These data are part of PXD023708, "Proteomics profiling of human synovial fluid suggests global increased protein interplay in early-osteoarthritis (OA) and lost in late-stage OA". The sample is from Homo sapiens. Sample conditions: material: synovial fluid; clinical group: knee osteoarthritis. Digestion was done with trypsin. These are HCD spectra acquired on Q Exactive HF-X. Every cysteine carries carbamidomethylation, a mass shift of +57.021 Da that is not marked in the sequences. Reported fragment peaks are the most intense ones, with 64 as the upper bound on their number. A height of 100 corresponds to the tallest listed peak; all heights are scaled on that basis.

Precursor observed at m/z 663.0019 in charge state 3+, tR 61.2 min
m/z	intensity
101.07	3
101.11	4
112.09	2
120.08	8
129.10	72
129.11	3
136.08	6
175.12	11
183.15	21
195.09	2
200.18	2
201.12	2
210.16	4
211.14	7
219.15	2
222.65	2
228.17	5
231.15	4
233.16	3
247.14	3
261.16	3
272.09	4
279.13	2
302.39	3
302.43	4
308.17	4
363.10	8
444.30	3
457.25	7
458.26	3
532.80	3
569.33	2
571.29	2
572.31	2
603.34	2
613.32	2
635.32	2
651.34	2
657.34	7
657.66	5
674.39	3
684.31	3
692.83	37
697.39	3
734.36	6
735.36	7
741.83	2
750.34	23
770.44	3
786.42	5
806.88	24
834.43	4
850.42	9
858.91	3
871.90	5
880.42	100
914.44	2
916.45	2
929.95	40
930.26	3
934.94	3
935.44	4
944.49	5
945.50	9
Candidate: KVFLDCCNYITELRR (prob. 0.99)
Modifications: only the fixed ones; Calculated mass: 1985.9815 Da; Error: +1.2 ppm; Bond coverage: 9 of 14; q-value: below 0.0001; Protein's organism: Homo sapiens; Measured neutral mass: 1985.984 Da; Order not shown by the fragments: N8-I10, T11-E12, L13-R14
Peak annotations: 175.12 y1, 444.30 y3, 222.65 y3^2, 674.39 y5, 532.80 y8^2, 692.83 y10^2, 750.34 y11^2, 806.88 y12^2, 880.42 y13^2, 929.95 y14^2, 228.17 b2, 770.44 y6-NH3, 684.31 y10-NH3^2, 741.83 y11-NH3^2, 871.90 y13-NH3^2, 210.16 b2-H2O, 211.14 b2-NH3, 101.11 a1, 200.18 a2, 219.15 VF-CO internal, 233.16 FL-CO internal, 247.14 VF internal, 261.16 FL internal, 112.09 imm. R-NH3, 120.08 imm. F, 129.11 imm. R, 136.08 imm. Y
Probably mixed in: GHLFLQTDQPIYNPGQR (3+), giving 195.09 b2, 308.17 b3, 457.25 y4, 571.29 y5, 734.36 y6, 944.49 y8